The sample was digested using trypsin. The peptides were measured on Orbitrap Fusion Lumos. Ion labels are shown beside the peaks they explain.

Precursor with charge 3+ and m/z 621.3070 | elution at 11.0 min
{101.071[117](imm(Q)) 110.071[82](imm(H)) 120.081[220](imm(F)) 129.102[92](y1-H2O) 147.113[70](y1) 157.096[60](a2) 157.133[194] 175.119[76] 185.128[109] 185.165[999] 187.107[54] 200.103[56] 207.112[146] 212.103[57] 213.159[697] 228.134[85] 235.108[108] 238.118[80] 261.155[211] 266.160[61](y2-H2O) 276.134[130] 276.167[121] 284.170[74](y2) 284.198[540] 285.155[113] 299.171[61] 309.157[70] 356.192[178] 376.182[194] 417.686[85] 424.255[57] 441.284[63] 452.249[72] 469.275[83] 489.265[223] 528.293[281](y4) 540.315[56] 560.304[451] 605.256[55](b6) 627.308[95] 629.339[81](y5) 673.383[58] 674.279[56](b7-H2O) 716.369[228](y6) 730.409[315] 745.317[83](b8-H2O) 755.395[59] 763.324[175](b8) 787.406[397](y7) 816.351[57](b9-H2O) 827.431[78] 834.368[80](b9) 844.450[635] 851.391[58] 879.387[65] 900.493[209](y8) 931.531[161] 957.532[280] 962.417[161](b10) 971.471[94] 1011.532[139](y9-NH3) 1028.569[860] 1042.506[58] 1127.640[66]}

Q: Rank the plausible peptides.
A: SPGDFTSAAQLASTPFHK
Match probability: 99%

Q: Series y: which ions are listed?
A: y1, y2, y4, y5, y6, y7 and y8.

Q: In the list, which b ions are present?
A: b6, b8, b9 and b10.